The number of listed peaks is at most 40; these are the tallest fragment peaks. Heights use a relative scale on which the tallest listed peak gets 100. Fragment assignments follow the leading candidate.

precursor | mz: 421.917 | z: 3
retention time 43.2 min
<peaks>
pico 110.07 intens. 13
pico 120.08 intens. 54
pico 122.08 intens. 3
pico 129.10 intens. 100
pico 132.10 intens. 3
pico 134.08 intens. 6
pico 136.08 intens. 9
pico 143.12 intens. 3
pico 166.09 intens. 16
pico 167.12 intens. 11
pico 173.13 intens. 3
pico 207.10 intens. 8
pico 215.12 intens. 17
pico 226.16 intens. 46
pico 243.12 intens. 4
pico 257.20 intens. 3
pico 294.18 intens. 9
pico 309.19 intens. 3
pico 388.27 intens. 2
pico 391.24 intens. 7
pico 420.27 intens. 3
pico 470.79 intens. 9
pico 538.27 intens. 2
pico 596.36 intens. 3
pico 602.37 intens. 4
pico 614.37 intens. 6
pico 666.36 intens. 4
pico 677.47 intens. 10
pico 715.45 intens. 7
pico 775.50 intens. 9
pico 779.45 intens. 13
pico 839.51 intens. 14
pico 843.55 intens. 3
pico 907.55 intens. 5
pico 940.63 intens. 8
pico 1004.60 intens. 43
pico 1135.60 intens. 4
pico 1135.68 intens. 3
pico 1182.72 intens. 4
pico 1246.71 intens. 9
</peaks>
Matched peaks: 166.09: y1 +F, 294.18: y2 +K, 391.24: y3 +P, 538.27: y4 +M(ox), 666.36: y5 +K, 779.45: y6 +I, 907.55: y7 +K, 1004.60: y8 +P, 602.37: y5-CH4SO, 715.45: y6-CH4SO, 843.55: y7-CH4SO, 243.12: b2-NH3, 614.37: int(PKIKM(ox)), 120.08: imm F
ID: KMPKIKM(ox)PKF
Confidence: very strong, 99%
Other candidates: nothing close
Mods: oxidation on M7
Molecular formula: C59H102N14O12S2
Intensity explained: 37%
Backbone bonds with an ion: 8 of 9
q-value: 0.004
Protein: Neuroblast differentiation-associated protein AHNAK (AHNAK, Q09666)
Species: Homo sapiens
Observed mass: 1262.729 Da

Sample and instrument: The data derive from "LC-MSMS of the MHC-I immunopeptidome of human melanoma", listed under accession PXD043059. The sample derives from Homo sapiens. Sample details: extract: MHC class I immunoprecipitated peptides. No protease digestion was performed before the peptides were measured. Analysis was carried out on orbitrap.